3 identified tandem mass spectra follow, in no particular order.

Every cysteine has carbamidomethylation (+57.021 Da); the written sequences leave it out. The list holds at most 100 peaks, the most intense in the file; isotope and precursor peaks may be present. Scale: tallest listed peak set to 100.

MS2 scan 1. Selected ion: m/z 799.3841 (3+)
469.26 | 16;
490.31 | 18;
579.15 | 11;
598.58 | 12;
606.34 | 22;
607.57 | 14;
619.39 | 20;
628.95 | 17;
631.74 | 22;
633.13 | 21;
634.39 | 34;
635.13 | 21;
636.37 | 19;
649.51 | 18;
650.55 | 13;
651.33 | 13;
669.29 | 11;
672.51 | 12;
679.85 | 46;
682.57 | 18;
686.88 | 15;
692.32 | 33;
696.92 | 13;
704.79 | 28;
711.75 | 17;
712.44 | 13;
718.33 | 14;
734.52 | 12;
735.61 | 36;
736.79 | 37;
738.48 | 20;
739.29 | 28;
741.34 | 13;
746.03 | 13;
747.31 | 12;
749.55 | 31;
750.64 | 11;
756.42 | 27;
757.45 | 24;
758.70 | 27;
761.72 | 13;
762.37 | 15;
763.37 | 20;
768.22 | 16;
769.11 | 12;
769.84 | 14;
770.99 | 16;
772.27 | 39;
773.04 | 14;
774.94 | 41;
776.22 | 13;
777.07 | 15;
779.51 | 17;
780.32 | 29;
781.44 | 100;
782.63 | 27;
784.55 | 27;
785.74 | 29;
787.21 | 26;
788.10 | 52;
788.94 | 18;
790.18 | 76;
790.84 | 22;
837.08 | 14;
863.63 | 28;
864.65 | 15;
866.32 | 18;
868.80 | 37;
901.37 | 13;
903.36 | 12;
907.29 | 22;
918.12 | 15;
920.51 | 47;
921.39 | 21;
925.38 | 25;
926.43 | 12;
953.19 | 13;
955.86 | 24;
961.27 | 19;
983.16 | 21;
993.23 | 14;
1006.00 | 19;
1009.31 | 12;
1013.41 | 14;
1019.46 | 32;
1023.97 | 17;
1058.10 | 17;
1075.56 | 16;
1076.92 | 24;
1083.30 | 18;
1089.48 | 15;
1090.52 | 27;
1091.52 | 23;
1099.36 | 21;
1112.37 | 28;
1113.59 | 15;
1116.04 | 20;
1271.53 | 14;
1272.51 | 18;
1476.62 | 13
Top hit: VAAQVDDGPCVTYVGNGGAGNFVK with an M+1 precursor [high]
PTMs: only the fixed ones | Theoretical neutral mass: 2394.1274 Da | Taxon: Ceratopteris richardii | Residues whose order the peaks leave open: V1-V5, D6-G8, C10-Y13, G18-F22, V23-K24
Fragment matches: 692.32 is y7; 749.55 is y8; 863.63 is y9; 920.51 is y10; 1019.46 is y11; 772.27 is y15^2; 469.26 is b5; 756.42 is b8; 1075.56 is b22^2; 679.85 is b13-18^2; 738.48 is b14^2 or b8-18; 1013.41 is b10 or y20^2; 750.64 is y8+i; 864.65 is y9+i; 921.39 is y10+i

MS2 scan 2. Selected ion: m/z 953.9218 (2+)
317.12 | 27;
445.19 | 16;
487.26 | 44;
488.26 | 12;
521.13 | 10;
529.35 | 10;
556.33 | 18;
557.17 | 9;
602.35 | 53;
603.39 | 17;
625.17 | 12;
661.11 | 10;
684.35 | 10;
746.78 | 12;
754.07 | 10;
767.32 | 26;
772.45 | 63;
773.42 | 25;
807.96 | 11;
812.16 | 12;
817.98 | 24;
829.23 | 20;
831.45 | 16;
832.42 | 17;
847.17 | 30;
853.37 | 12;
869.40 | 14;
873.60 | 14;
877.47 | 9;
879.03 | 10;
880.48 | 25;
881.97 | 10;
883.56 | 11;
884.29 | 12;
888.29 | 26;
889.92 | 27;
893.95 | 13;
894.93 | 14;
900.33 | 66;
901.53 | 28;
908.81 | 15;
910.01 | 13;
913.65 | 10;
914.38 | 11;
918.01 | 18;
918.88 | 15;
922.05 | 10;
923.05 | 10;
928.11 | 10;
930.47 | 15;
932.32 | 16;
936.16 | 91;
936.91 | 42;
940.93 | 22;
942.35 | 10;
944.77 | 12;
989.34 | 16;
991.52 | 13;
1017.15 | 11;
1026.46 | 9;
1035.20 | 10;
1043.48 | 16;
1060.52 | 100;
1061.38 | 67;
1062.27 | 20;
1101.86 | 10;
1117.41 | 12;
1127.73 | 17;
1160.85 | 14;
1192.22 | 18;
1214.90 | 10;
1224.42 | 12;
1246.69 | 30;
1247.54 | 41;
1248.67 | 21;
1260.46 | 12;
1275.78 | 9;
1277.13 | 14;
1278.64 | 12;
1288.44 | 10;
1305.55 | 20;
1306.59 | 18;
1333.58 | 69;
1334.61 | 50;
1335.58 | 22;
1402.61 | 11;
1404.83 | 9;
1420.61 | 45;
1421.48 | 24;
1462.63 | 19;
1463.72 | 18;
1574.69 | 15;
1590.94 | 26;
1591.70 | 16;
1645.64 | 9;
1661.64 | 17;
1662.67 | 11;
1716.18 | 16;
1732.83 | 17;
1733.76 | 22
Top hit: AGSNDESWCQGLDGLAAR [very high]
PTMs: only the fixed ones | Theoretical neutral mass: 1905.8275 Da | Error: +0.8 ppm | Residues whose order the peaks leave open: A1-G2, S3-D5, G11-L12, G14-L15
Fragment matches: 317.12 is y3; 487.26 is y5; 602.35 is y6; 772.45 is y8; 900.33 is y9; 1060.52 is y10; 1246.69 is y11; 1333.58 is y12; 1462.63 is y13; 889.92 is y16^2; 445.19 is b5; 661.11 is b7; 847.17 is b8; 1305.55 is b12; 1420.61 is b13; 1661.64 is b16; 1732.83 is b17; 1043.48 is y10-17; 556.33 is b6-18; 829.23 is b8-18; 989.34 is b9-18; 1117.41 is b10-18; 1288.44 is b12-17; 1402.61 is b13-18; 944.77 is precursor-18^2; 488.26 is y5+i; 603.39 is y6+i; 773.42 is y8+i; 1061.38 is y10+i; 1306.59 is b12+i; 1334.61 is y12+i; 1421.48 is b13+i; 1463.72 is y13+i; 1662.67 is b16+i; 1733.76 is b17+i

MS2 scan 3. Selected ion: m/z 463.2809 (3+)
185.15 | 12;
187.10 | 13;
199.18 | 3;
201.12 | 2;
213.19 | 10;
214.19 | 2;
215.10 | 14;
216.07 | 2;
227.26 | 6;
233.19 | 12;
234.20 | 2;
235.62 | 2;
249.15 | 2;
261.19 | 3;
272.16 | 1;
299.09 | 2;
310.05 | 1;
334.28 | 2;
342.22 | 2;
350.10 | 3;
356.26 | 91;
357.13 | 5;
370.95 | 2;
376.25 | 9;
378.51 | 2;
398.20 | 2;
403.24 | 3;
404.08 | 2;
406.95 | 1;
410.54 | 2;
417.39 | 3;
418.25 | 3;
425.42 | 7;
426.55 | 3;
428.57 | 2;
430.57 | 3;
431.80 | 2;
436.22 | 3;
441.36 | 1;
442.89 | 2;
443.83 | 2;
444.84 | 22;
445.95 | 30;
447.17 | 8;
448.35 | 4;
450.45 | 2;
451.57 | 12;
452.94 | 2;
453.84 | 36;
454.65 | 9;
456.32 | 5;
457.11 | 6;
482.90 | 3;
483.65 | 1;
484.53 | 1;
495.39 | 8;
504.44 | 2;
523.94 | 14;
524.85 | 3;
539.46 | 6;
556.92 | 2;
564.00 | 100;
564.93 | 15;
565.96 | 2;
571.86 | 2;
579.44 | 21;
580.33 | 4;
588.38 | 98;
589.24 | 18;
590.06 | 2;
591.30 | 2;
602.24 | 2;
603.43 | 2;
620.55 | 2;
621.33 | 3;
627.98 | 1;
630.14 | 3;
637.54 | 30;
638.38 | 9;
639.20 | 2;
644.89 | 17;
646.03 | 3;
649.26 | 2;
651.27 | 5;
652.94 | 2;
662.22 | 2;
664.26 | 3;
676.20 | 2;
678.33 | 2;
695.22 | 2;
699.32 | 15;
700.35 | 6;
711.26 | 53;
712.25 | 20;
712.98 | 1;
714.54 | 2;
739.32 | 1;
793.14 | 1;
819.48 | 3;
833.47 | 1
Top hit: IFHRPSILLYK with an M+1 precursor [very high]
PTMs: none | Theoretical neutral mass: 1385.8183 Da | Taxon: Ceratopteris richardii | Residues whose order the peaks leave open: R4-P5, S6-L8, Y10-K11
Fragment matches: 495.39 is y8^2; 564.00 is y9^2; 376.25 is y9^3; 637.54 is y10^2; 261.19 is b2; 651.27 is b5; 482.90 is b8^2; 539.46 is b9^2; 233.19 is a2

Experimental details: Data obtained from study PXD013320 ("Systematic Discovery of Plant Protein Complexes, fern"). Organism: Ceratopteris richardii. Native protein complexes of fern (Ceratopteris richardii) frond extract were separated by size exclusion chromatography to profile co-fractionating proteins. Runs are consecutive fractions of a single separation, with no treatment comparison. Digestion of the proteins employed trypsin. Measured on Orbitrap Fusion. Fragment m/z values are accurate only to about 0.5.